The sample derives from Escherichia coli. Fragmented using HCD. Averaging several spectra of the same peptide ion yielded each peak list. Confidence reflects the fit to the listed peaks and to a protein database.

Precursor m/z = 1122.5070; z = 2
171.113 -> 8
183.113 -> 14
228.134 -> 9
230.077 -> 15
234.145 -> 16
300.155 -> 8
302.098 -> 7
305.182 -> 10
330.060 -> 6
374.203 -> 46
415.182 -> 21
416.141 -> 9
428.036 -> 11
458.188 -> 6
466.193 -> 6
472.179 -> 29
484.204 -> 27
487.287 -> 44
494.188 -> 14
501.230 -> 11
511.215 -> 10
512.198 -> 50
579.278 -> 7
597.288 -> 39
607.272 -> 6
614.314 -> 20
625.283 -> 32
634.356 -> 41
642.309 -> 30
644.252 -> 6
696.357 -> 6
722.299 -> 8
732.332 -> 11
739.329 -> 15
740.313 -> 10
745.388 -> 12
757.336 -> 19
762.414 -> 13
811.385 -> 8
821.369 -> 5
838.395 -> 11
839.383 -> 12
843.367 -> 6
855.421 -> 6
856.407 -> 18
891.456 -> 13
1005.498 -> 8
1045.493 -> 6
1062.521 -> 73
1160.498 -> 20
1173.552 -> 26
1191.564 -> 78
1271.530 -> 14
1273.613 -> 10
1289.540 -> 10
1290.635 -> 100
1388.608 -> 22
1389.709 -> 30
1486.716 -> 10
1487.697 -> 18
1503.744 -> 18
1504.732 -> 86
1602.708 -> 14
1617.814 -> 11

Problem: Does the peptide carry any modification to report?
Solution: Yes, this peptide has deamidation on N7 and phosphorylation on S17.

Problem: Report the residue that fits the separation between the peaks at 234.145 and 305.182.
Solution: The observed gap, 71.037, agrees with the residue mass of alanine (A), 71.037.

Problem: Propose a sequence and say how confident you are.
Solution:
1. LGEDNIN[Deamidated]VVEGNEQFIS[Phospho]ASK: confident, 98%

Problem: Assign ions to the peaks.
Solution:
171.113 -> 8 [b2]
183.113 -> 14 [?]
228.134 -> 9 [int. NI]
230.077 -> 15 [int. DN]
234.145 -> 16 [y2]
300.155 -> 8 [b3]
302.098 -> 7 [int. GED]
305.182 -> 10 [y3]
330.060 -> 6 [?]
374.203 -> 46 [y4-H3PO4]
415.182 -> 21 [b4]
416.141 -> 9 [int. GEDN]
428.036 -> 11 [?]
458.188 -> 6 [int. DNIN[Deamidated]]
466.193 -> 6 [?]
472.179 -> 29 [y4]
484.204 -> 27 [?]
487.287 -> 44 [y5-H3PO4]
494.188 -> 14 [?]
501.230 -> 11 [?]
511.215 -> 10 [b5-H2O]
512.198 -> 50 [b5-NH3]
579.278 -> 7 [?]
597.288 -> 39 [?]
607.272 -> 6 [?]
614.314 -> 20 [a6]
625.283 -> 32 [b6-NH3]
634.356 -> 41 [y6-H3PO4]
642.309 -> 30 [b6]
644.252 -> 6 [?]
696.357 -> 6 [?]
722.299 -> 8 [?]
732.332 -> 11 [y6]
739.329 -> 15 [b7-H2O]
740.313 -> 10 [b7-NH3]
745.388 -> 12 [?]
757.336 -> 19 [b7]
762.414 -> 13 [y7-H3PO4]
811.385 -> 8 [?]
821.369 -> 5 [?]
838.395 -> 11 [b8-H2O]
839.383 -> 12 [b8-NH3]
843.367 -> 6 [y7-NH3]
855.421 -> 6 [?]
856.407 -> 18 [b8]
891.456 -> 13 [y8-H3PO4]
1005.498 -> 8 [y9-H3PO4]
1045.493 -> 6 [?]
1062.521 -> 73 [y10-H3PO4]
1160.498 -> 20 [y10]
1173.552 -> 26 [?]
1191.564 -> 78 [y11-H3PO4]
1271.530 -> 14 [y11-H2O]
1273.613 -> 10 [?]
1289.540 -> 10 [y11]
1290.635 -> 100 [y12-H3PO4]
1388.608 -> 22 [y12]
1389.709 -> 30 [y13-H3PO4]
1486.716 -> 10 [?]
1487.697 -> 18 [?]
1503.744 -> 18 [?]
1504.732 -> 86 [y14-H3PO4]
1602.708 -> 14 [y14]
1617.814 -> 11 [y15-H3PO4]

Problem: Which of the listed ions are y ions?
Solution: y2, y3, y4, y6, y10, y11, y12 and y14.

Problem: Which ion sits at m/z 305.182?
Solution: At m/z 305.182: y3, corresponding to the last 3 residues (ASK), charge 1+.

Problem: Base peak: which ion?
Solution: The annotation at m/z 1290.635 is y12-H3PO4, which stands for the last 12 residues (VEGNEQFISASK), charge 1+ after loss of phosphoric acid.

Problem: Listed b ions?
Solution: b2, b3, b4, b6, b7 and b8.